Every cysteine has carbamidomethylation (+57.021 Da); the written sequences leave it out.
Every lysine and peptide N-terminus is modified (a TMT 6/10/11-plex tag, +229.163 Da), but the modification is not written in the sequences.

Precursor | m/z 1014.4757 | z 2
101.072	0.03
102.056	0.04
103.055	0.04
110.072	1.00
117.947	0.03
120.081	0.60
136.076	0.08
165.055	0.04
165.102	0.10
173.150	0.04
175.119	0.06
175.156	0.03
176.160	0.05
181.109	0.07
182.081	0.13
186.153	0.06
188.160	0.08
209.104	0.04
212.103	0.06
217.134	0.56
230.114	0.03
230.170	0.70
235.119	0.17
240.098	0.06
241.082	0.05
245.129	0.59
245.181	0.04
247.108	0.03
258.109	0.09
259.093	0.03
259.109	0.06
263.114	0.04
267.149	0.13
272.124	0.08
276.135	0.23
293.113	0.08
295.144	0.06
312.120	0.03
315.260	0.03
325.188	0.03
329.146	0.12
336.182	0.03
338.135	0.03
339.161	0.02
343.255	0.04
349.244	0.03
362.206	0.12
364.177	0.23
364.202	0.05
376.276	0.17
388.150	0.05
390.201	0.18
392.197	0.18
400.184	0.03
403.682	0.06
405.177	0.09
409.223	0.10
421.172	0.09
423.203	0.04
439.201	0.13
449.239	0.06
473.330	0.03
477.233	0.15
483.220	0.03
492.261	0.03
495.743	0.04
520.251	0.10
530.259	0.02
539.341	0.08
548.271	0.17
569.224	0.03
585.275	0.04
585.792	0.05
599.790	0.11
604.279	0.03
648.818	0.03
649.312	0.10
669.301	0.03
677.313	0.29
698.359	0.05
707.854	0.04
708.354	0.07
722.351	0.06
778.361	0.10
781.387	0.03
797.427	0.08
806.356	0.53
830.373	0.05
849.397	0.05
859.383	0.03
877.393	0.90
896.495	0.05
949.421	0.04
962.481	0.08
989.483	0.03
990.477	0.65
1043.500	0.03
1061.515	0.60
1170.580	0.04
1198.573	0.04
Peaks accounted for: y1 182.081, y6 830.373, b1 390.201, b2 477.233, b3 548.271, b4 677.313, b5 806.356, b6 877.393, b7 990.477, b8 1061.515, b9 1198.573, b9(2+) 599.790, y2-H2O 293.113, y3-H2O 421.172, y4-NH3 569.224, y7-H2O 949.421, b3-H2O 530.259, b6-H2O 859.383, b8-H2O 1043.500, a1 362.206, a2 449.239, a5 778.361, a6 849.397, a7 962.481, a9 1170.580, int. AH-CO 181.109, int. AH 209.104, int. PF-CO 217.134, int. QE-CO 230.114, int. HP 235.119, int. QE-H2O 240.098, int. EE-H2O 241.082, int. PF 245.129, int. QE 258.109, int. EE 259.093, int. FF-CO 267.149, int. FQ 276.135, int. FF 295.144, int. PFF 392.197, int. FQE 405.177, int. FFQ 423.203, imm Q 101.072, imm E 102.056, imm H 110.072, imm F 120.081, imm Y 136.076, whole tag 230.170
Best candidate: CSAEEALAHPFFQEY
ID confidence: high
Elemental formula: C89[13C]4H131N20[15N]O28S
Calculated monoisotopic mass: 2026.9298 Da
Precursor mass error: +3.5 ppm
Share of listed intensity explained: 76%
Bonds covered: 10 of 14
From protein: Phosphorylase b kinase gamma catalytic chain, skeletal muscle/heart isoform (Phkg1, P07934)
Cleavage: one end was not made by the enzyme
Residues whose order the peaks leave open: P10-E14

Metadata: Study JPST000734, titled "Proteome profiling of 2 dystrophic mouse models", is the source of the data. Organism of origin: Mus musculus. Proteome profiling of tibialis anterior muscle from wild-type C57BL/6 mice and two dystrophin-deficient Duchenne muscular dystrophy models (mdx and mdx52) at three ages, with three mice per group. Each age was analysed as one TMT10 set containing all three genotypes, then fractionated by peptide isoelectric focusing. Recorded for this sample: strain: C57BL/6 background; material: tibialis anterior muscle; health: mixed: healthy and Duchenne muscular dystrophy models; time: 16 weeks of age; multiplexed genotypes: wild type, mdx, mdx52 (3 mice each); fraction: IEF fraction 31. Digestion protease: trypsin. Instrument: Q Exactive; fragmentation: HCD.